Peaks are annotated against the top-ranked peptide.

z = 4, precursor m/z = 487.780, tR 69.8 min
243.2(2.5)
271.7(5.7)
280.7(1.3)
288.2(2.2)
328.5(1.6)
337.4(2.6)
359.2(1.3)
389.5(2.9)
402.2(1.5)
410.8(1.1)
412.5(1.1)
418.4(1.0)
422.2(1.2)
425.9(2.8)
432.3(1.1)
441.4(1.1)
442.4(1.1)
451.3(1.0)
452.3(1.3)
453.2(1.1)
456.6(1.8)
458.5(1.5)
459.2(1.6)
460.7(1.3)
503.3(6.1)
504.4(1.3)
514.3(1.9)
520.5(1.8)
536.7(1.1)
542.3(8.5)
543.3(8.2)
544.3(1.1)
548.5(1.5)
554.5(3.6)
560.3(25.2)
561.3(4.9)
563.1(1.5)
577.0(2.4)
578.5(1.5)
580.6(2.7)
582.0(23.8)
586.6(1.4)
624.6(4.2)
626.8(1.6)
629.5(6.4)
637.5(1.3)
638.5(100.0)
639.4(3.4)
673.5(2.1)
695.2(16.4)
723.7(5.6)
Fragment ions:
288.2	y2 +IR
503.3	y4 +NT
560.3	y5 +G
673.5	y6 +L
337.4	y6(2+)
582.0	b10(2+)
638.5	b11(2+) +L
695.2	b12(2+) +L
542.3	y5-H2O
629.5	b11-H2O(2+)
504.4	y4 13C
561.3	y5 13C
Suggested sequence: LREDVHLLGELLGNTIR
Confidence in the match: 99%
Modifications: none
Chemical formula: C85H146N26O26
Theoretical neutral mass: 1947.0902 Da
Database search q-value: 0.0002
Neutral mass: 1947.091 Da

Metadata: Enzymatic digestion was performed using trypsin. Fragment tolerance: 0.5 m/z.